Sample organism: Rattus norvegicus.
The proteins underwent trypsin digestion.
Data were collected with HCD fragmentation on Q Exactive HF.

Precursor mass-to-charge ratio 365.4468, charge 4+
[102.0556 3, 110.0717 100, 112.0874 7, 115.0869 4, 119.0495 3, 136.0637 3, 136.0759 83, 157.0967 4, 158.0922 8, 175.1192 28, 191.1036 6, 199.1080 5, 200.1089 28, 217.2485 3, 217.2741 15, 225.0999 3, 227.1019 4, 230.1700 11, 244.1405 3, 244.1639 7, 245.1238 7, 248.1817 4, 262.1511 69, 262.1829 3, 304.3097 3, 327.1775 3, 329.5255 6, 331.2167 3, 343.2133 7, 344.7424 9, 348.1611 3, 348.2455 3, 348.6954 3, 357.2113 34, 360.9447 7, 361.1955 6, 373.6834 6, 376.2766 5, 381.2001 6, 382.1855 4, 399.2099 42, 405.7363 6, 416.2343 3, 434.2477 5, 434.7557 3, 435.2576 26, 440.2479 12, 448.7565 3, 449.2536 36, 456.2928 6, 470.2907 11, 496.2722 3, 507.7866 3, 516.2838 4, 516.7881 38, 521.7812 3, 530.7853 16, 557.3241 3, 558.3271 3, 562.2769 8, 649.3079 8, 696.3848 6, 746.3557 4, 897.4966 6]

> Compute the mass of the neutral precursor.
1457.758 Da, found by subtracting 1.00728 from the m/z and multiplying the difference by 4.

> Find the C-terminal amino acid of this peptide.
R, that is, arginine.

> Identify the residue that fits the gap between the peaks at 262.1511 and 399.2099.
For a gap of 137.0588, the match is histidine (H), with residue mass 137.0589.

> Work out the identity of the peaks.
y1 +R = 175.12, y2 +S = 262.15, y3 +H = 399.21, y3²⁺ = 200.11, y4 +Y = 562.28, y5 +S = 649.31, y6 +P = 746.36, y6²⁺ = 373.68, b1 +(tmt)-T = 331.22, b2²⁺ +R = 244.16, b4²⁺ +PE = 357.21, b5²⁺ +P = 405.74, b6 +S = 897.50, b6²⁺ = 449.25, b7²⁺ +Y = 530.79, y1-NH3 = 158.09, y2-H2O = 244.14, y2-NH3 = 245.12, y3-H2O = 381.20, y3-NH3 = 382.19, y3-H2O²⁺ = 191.10, b2-NH3 = 470.29, b4-NH3 = 696.38, b4-NH3²⁺ = 348.70, b6-H2O²⁺ = 440.25, b7-H2O²⁺ = 521.78, p-H2O⁴⁺ = 360.94, int PE-CO = 199.11, int HS = 225.10, int PE = 227.10, imm. E = 102.06, imm. H = 110.07, imm. R-NH3 = 112.09, imm. Y = 136.08, intact tag = 230.17, p-H2O⁴⁺ isotope = 361.20

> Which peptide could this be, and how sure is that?
(tmt)-TRPEPSYHSR
Reliability: 99%
Other contenders: none close

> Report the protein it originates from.
Sterile alpha motif domain containing 4B (Samd4b, A0A1W2Q6J6), residues 160 to 169.

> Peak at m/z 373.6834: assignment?
m/z 373.6834 represents y6²⁺, namely the last 6 residues (PSYHSR), charge 2+.

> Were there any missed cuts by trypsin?
No.

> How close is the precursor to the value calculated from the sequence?
The error is +0.2 ppm relative to the theoretical m/z of 365.4467.